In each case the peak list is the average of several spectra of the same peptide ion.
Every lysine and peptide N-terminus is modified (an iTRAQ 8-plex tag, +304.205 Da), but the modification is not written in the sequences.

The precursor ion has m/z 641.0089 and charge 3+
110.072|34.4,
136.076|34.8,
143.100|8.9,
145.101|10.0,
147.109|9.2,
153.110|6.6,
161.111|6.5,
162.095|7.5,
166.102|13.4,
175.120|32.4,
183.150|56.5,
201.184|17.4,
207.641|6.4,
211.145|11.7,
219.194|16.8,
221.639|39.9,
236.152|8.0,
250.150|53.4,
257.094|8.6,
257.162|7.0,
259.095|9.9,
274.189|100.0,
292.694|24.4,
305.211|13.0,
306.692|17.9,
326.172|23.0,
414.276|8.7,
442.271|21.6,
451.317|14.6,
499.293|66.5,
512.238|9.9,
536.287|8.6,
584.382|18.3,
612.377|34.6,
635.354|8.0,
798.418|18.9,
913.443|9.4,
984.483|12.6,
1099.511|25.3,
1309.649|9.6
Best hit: HGIPIDADYVFDVR (0.99)
PTMs: only the fixed ones
Chemical formula: C81[13C]7H133N22[15N]O25
Calculated mass: 1920.0048 Da
Explained intensity: 80%
From protein: RNase adapter protein RapZ (rapZ, P0A894)
Position in protein: 171-184
Protein's organism: Escherichia coli
Fragment assignments: 175.120 [y1]; 274.189 [y2]; 536.287 [y4]; 635.354 [y5]; 798.418 [y6]; 913.443 [y7]; 984.483 [y8]; 1099.511 [y9]; 1309.649 [y11]; 442.271 [b1]; 221.639 [b1^2+]; 499.293 [b2]; 250.150 [b2^2+]; 612.377 [b3]; 306.692 [b3^2+]; 257.162 [y2-17]; 414.276 [a1]; 584.382 [a3]; 183.150 [int(IP-28)]; 211.145 [int(IP)]; 326.172 [int(PID)]; 512.238 [int(PIDAD)]; 110.072 [imm(H)]; 136.076 [imm(Y)]; 305.211 [intact tag]

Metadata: Species: Escherichia coli. Fragmentation by HCD.